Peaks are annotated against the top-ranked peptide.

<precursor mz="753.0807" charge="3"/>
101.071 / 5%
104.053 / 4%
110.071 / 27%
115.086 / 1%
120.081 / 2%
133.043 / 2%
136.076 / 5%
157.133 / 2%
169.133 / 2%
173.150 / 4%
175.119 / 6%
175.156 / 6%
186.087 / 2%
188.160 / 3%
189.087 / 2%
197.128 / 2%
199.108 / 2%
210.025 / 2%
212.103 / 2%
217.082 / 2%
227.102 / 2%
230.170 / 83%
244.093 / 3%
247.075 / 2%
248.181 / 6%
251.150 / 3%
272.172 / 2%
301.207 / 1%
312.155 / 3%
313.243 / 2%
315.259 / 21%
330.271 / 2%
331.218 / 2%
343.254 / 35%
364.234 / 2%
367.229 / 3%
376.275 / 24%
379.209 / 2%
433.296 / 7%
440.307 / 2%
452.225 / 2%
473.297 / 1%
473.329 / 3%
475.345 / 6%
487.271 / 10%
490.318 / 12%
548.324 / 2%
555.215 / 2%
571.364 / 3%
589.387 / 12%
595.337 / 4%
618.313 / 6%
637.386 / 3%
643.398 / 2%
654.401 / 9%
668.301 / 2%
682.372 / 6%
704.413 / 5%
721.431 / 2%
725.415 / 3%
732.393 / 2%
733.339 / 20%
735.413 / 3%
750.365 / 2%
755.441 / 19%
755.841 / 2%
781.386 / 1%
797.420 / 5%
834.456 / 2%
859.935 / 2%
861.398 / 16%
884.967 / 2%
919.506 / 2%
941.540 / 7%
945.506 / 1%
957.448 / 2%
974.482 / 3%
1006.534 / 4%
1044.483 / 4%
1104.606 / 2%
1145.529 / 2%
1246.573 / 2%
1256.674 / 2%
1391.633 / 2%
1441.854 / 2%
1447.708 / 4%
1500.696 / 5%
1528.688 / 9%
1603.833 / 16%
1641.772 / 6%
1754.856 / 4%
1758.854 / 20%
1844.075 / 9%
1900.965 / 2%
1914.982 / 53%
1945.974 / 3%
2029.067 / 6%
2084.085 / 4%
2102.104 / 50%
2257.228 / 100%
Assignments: 376.275 [y1 +K[+229.1629]], 433.296 [y2 +G], 490.318 [y3 +G], 637.386 [y4 +F], 797.420 [y5 +C[+57.0215]], 957.448 [y6 +C[+57.0215]], 1044.483 [y7 +S], 1145.529 [y8 +T], 1246.573 [y9 +T], 1603.833 [y10 +K[+229.1629]], 859.935 [y11^2 +D], 1914.982 [y13 +PV], 343.254 [b1 +[+229.1629]-L], 440.307 [b2 +P], 654.401 [b4 +VD], 473.297 [y3-NH3], 315.259 [a1], 2257.228 [precursor], 312.155 [int(PVD)], 120.081 [immonium F], 133.043 [immonium C(cam)], 230.170 [whole tag]
Match: [+229.1629]-LPVDK[+229.1629]TTSC[+57.0215]C[+57.0215]FGGK[+229.1629] (0.99)
Formula: C90[13C]12H168N21[15N]3O28S2
Error: -0.5 ppm
Backbone bonds with an ion: 13 of 13

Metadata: The analysed material came from Homo sapiens. Enzyme used for proteolysis: trypsin. Instrument of acquisition: Q Exactive HF-X. Charge deconvolution was applied to those fragments whose charge was readable.